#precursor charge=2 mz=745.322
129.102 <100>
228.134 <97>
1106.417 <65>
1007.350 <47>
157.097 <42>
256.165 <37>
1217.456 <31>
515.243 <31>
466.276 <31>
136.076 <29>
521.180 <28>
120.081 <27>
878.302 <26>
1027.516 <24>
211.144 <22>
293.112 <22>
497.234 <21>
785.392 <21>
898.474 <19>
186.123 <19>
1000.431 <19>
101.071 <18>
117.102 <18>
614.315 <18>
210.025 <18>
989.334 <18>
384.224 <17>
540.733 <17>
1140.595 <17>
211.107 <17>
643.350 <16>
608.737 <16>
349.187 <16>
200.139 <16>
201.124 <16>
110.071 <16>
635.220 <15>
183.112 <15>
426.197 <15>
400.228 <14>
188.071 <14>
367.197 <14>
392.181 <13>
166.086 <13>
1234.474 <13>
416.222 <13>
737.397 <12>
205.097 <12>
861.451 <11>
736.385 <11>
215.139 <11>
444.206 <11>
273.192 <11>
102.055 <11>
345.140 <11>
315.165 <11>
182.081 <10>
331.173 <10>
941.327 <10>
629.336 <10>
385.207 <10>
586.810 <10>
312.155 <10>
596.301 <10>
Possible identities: {"GVVQVENENHCDF": "firm"}
Elemental formula: C62H92N18O23S
Observed mass: 1488.629 Da
Order not fixed by the main ion series: G1-V2, N7-E8, H10-D12
Peaks accounted for:
- y_1, 166.09
- y_4, 521.18
- y_5, 635.22
- y_7, 878.30
- y_8, 1007.35
- y_9, 1106.42
- y_10, 1234.47
- b_2, 157.10
- b_3, 256.17
- b_4, 384.22
- y_8-H2O, 989.33
- y_10-NH3, 1217.46
- y_10-H2O^2, 608.74
- b_4-NH3, 367.20
- a_2, 129.10
- imm(Q), 101.07
- imm(E), 102.06
- imm(H), 110.07
- imm(F), 120.08

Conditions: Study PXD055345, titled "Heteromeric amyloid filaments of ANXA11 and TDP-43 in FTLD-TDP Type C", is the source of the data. The biological material was derived from Homo sapiens. Recorded for this sample: material: prefrontal cortex, sarkosyl-insoluble filament extract; clinical group: FTLD-TDP type C; extract: sarkosyl-insoluble, chymotrypsin digest; fraction: 1. The digestion used chymotrypsin. Recorded with HCD fragmentation (instrument: Q Exactive Plus).